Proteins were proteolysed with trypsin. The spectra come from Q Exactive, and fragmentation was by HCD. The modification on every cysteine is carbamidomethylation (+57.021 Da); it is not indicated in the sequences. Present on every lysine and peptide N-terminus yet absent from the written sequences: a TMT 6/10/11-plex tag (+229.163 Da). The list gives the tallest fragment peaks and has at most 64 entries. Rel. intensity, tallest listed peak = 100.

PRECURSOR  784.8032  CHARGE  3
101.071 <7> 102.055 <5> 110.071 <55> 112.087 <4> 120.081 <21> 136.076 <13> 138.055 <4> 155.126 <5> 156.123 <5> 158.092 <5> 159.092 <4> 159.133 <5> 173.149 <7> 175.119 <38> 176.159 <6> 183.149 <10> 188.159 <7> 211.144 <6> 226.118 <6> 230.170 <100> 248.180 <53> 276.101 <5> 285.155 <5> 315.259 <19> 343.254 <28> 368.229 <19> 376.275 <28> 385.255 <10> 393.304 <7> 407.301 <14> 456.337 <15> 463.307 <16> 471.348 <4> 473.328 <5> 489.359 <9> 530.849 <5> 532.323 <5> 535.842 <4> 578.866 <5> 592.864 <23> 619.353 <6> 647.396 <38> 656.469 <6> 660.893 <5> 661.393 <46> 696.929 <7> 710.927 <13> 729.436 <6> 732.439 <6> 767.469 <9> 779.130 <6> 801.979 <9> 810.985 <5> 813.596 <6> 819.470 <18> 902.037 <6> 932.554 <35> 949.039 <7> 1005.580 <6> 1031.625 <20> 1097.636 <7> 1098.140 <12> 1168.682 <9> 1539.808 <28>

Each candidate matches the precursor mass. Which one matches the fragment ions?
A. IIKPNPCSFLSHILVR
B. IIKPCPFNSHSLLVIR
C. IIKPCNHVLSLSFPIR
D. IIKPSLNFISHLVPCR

C (IIKPCNHVLSLSFPIR).

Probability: 0.99
Fragment matches: 110.071 -> immonium H | 112.087 -> immonium R-NH3 | 120.081 -> immonium F | 158.092 -> y1-NH3 | 175.119 -> y1 | 183.149 -> internal PI-CO | 211.144 -> internal PI | 230.170 -> cleaved tag | 315.259 -> a1 | 343.254 -> b1 | 368.229 -> y3-NH3 | 385.255 -> y3 | 407.301 -> b3^2 | 456.337 -> b2 | 471.348 -> internal IK | 532.323 -> y4 | 535.842 -> b5^2 | 592.864 -> b6^2 | 619.353 -> y5 | 661.393 -> b7^2 | 710.927 -> b8^2 | 732.439 -> y6 | 767.469 -> b9^2 | 779.130 -> prec-NH3^3 | 801.979 -> b10-H2O^2 | 810.985 -> b10^2 | 813.596 -> b3 | 819.470 -> y7 | 902.037 -> b12-H2O^2 | 932.554 -> y8 | 949.039 -> y14^2 | 1005.580 -> y15^2 | 1031.625 -> y9 | 1168.682 -> y10 | 1539.808 -> y13